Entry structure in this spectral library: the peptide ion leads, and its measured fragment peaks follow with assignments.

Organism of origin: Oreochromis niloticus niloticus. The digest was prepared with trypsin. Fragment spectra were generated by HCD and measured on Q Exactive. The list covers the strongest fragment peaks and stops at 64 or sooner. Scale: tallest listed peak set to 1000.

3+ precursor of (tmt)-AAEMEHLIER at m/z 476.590
102.056 <171> "E immonium"
104.053 <145> "M immonium"
110.072 <1000> "H immonium"
112.087 <32> "R-NH3 immonium"
115.087 <21>
116.071 <40>
120.081 <58>
136.076 <24>
138.066 <12>
154.061 <13>
158.093 <37> "y1-NH3"
175.119 <283> "y1"
183.150 <13>
199.181 <27> "internal LI-CO"
215.139 <14> "internal IE-CO"
221.104 <30>
223.156 <57> "internal HL-CO"
227.176 <18> "internal LI"
230.171 <118> "intact tag"
243.134 <17> "internal IE"
248.181 <129>
249.098 <30> "internal EH-H2O"
251.151 <58> "internal HL"
267.109 <27> "internal EH"
269.125 <40>
273.213 <23> "a1"
287.136 <45> "y2-NH3"
301.208 <59> "b1"
304.162 <53> "y2"
334.199 <98> "y5^2"
344.214 <29>
344.249 <16> "a2"
365.209 <13>
372.245 <96> "b2"
376.276 <57>
387.742 <23>
400.220 <16> "y3-NH3"
403.282 <13>
417.246 <197> "y3"
426.716 <14>
435.722 <22>
449.719 <90> "b6^2"
457.300 <14>
463.309 <13>
464.780 <37>
470.586 <14> "precursor-H2O^3"
473.294 <57> "a3"
500.322 <16>
500.357 <16>
501.288 <328> "b3"
506.260 <13> "b7^2"
513.305 <15> "y4-NH3"
530.331 <266> "y4"
550.846 <18>
604.334 <31> "a4"
632.329 <150> "b4"
650.358 <12> "y5-NH3"
667.391 <98> "y5"
687.353 <36>
733.377 <68> "a5"
761.372 <218> "b5"
778.424 <12> "y6-H2O"
796.437 <32> "y6"
927.475 <15> "y7"
Confidence in the match: 99%